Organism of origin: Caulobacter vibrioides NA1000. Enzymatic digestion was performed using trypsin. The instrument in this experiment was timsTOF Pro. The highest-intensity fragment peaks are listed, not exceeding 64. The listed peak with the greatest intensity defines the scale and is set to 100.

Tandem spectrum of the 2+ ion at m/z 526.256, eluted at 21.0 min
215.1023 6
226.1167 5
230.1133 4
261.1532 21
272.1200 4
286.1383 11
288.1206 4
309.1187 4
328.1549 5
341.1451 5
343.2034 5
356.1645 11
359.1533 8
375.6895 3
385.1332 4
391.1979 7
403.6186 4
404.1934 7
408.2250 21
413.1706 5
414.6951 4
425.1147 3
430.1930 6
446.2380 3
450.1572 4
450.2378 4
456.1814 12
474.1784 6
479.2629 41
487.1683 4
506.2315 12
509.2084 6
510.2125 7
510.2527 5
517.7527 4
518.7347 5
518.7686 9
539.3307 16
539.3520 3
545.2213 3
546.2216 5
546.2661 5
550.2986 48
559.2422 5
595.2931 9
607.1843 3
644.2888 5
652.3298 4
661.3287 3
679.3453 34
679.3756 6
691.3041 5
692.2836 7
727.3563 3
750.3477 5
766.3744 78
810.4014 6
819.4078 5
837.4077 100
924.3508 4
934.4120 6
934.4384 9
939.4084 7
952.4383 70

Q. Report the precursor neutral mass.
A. In daltons, 1050.497, from (m/z − 1.00728) × 2.

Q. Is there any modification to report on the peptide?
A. No, nothing to report.

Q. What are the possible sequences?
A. VDASEAAFNK [0.99]

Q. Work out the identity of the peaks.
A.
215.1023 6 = b2+
226.1167 5 = none
230.1133 4 = none
261.1532 21 = y2+
272.1200 4 = none
286.1383 11 = b3+
288.1206 4 = ASE internal
309.1187 4 = none
328.1549 5 = none
341.1451 5 = none
343.2034 5 = none
356.1645 11 = none
359.1533 8 = ASEA internal
375.6895 3 = none
385.1332 4 = none
391.1979 7 = y3-NH3+
403.6186 4 = none
404.1934 7 = AAFN internal
408.2250 21 = y3+
413.1706 5 = none
414.6951 4 = none
425.1147 3 = none
430.1930 6 = none
446.2380 3 = none
450.1572 4 = none
450.2378 4 = none
456.1814 12 = none
474.1784 6 = none
479.2629 41 = y4+
487.1683 4 = none
506.2315 12 = none
509.2084 6 = none
510.2125 7 = none
510.2527 5 = none
517.7527 4 = none
518.7347 5 = none
518.7686 9 = none
539.3307 16 = none
539.3520 3 = none
545.2213 3 = none
546.2216 5 = none
546.2661 5 = none
550.2986 48 = y5+
559.2422 5 = none
595.2931 9 = none
607.1843 3 = none
644.2888 5 = b7+
652.3298 4 = none
661.3287 3 = y6-H2O+
679.3453 34 = y6+
679.3756 6 = none
691.3041 5 = none
692.2836 7 = none
727.3563 3 = none
750.3477 5 = none
766.3744 78 = y7+
810.4014 6 = none
819.4078 5 = y8-H2O+
837.4077 100 = y8+
924.3508 4 = none
934.4120 6 = none
934.4384 9 = y9-H2O+
939.4084 7 = none
952.4383 70 = y9+